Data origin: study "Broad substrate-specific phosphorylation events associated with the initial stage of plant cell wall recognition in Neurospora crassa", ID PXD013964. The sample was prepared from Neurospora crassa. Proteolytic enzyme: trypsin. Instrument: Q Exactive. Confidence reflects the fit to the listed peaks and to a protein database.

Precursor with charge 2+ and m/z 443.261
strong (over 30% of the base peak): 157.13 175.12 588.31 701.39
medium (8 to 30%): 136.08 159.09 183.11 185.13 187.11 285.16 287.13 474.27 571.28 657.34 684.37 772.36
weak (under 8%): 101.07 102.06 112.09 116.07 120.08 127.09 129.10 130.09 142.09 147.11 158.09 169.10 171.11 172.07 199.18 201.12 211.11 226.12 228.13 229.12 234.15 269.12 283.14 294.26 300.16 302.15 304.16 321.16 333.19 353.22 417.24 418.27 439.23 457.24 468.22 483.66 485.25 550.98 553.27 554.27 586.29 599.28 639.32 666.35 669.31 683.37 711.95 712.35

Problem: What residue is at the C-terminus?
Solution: Arginine, R.

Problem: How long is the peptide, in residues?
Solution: Number of residues: 8.

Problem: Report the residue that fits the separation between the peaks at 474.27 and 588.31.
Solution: A residue mass of 114.04, that of asparagine (N), matches the observed gap of 114.04.

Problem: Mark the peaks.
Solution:
175.12: y1 +R
304.16: y2 +E
417.24: y3 +L
474.27: y4 +G
588.31: y5 +N
701.39: y6 +I
185.13: b2 +AI
158.09: y1-NH3
287.13: y2-NH3
457.24: y4-NH3
571.28: y5-NH3
684.37: y6-NH3
157.13: a2
171.11: GL internal
172.07: NG internal
228.13: IN internal
285.16: ING internal
300.16: GLE internal
102.06: E immonium
112.09: R-NH3 immonium

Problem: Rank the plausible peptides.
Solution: AIINGLER
Certainty: 0.99

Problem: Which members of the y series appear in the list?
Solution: y1, y2, y3, y4, y5 and y6.

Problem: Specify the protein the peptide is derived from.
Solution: Eukaryotic translation initiation factor 3 subunit K (NCU09707, Q7S2R9), residues 15 to 22.